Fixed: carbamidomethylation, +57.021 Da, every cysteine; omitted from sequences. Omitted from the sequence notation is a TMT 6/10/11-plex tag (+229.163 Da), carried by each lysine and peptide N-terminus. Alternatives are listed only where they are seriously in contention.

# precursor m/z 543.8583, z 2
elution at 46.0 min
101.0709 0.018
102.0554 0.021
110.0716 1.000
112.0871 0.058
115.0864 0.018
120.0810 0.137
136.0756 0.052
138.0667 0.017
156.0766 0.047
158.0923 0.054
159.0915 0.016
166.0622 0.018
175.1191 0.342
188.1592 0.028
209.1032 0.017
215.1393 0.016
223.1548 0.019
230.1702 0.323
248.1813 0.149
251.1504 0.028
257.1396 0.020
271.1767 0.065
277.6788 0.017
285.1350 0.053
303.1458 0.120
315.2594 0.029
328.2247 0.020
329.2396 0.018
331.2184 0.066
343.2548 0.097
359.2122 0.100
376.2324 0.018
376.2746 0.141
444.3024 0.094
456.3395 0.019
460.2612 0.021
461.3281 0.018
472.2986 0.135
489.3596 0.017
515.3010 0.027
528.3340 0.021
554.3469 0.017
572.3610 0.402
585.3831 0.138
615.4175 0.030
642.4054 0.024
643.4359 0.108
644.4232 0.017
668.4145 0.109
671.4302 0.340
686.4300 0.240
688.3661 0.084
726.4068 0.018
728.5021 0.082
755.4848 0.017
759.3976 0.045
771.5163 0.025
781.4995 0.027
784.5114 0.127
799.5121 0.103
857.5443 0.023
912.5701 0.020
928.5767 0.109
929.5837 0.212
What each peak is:
175.1191,y_1
615.4175,y_5
728.5021,y_6
359.2122,b_1
472.2986,b_2
585.3831,b_3
686.4300,b_4
799.5121,b_5
158.0923,y_1-NH3
271.1767,y_2-NH3
668.4145,b_4-H2O
781.4995,b_5-H2O
331.2184,a_1
444.3024,a_2
771.5163,a_5
328.2247,LLT internal
102.0554,imm(E)
112.0871,imm(R-NH3)
230.1702,cleaved tag
Potential peptides:
#1 ELLTLIR	0.50
#2 ELLTIIR	0.50
Measured neutral mass: 1085.702 Da

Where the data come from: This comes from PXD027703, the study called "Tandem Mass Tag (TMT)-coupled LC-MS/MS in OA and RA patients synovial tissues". This one is from Homo sapiens. Sample details: run type: fraction series; material: synovial tissue; mixed groups: rheumatoid arthritis pools and osteoarthritis pools; extract: high pH reversed-phase peptide fraction. The enzyme used for digestion was trypsin. MS/MS on Q Exactive, fragmentation by HCD.